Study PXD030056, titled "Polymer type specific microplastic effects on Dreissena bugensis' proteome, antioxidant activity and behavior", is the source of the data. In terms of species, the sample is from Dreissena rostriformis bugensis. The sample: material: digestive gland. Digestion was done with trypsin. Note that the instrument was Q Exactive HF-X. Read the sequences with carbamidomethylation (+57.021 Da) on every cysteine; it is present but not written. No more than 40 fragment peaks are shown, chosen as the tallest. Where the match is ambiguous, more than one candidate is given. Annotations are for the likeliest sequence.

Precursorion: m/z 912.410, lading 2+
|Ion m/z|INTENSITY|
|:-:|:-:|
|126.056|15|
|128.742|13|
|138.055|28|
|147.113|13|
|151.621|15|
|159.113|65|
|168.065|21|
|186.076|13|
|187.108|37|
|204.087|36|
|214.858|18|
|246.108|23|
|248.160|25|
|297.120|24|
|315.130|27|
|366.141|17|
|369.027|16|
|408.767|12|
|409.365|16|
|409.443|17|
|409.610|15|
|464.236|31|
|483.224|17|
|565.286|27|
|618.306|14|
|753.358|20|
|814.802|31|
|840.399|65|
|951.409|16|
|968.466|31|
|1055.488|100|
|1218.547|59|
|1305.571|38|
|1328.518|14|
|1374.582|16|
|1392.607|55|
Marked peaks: 147.113 = y1, 248.160 = y2, 464.236 = y4, 565.286 = y5, 753.358 = y7, 840.399 = y8, 968.466 = y9, 1055.488 = y10, 1218.547 = y11, 1305.571 = y12, 1392.607 = y13, 187.108 = b2, 951.409 = y9-NH3, 1374.582 = y13-H2O, 159.113 = a2, 246.108 = internal SGT
Peptide: SVSGTSSYSQSSTTSETK (prob. 0.99)
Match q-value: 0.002 | Neutral mass: 1822.805 Da | Stretches of unproven order: S1-V2, S3-T5, S12-T13, S15-E16